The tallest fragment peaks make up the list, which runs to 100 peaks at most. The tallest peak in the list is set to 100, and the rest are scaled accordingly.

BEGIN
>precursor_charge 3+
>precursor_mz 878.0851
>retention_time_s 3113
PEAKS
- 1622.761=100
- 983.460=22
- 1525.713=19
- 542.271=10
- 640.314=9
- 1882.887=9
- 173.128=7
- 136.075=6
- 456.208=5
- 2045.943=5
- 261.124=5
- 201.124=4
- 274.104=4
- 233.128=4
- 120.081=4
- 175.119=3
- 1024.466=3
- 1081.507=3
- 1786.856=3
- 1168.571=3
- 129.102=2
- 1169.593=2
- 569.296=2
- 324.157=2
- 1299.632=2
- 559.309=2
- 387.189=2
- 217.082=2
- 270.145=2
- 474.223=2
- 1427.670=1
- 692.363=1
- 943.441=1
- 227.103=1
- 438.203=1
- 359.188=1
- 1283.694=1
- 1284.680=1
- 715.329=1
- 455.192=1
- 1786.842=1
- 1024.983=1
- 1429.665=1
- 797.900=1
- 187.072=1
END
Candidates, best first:
1) SLSEGLYPYPPEMGKPATGDFGYR	90%
Chemical formula: C120H174N28O37S; Calculated mass: 2631.2315 Da; Mass error: +0.7 ppm; Intensity explained: 88%; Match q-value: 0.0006; From protein: Tensin-2 (TNS2, Q63HR2); Residues the ladder does not order: S1-L2, S3-G5, P8-Y9, P11-E12, G14-K15, P16-D20, F21-Y23
Fragment assignments: 175.119 = y1 +R, 542.271 = y4 +FGY, 983.460 = y9, 1168.571 = y11 +GK, 1299.632 = y12 +M, 1525.713 = y14 +PE, 1622.761 = y15 +P, 1882.887 = y17 +PY, 2045.943 = y18 +Y, 201.124 = b2 +SL, 474.223 = b5 +SEG, 270.145 = b3-H2O, 456.208 = b5-H2O, 569.296 = b6-H2O, 173.128 = a2, 187.072 = internal EG, 217.082 = internal SE, 227.103 = internal PE, 233.128 = internal YP-CO, 261.124 = internal YP, 274.104 = internal SEG, 324.157 = internal PPE, 387.189 = internal LSEG, 640.314 = internal PPEMGK, 120.081 = Imm-F, 136.075 = Imm-Y

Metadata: Sample species: Homo sapiens. Experimental condition: material: laser-microdissected glomeruli (FFPE kidney biopsy). Proteins were cut into peptides with trypsin.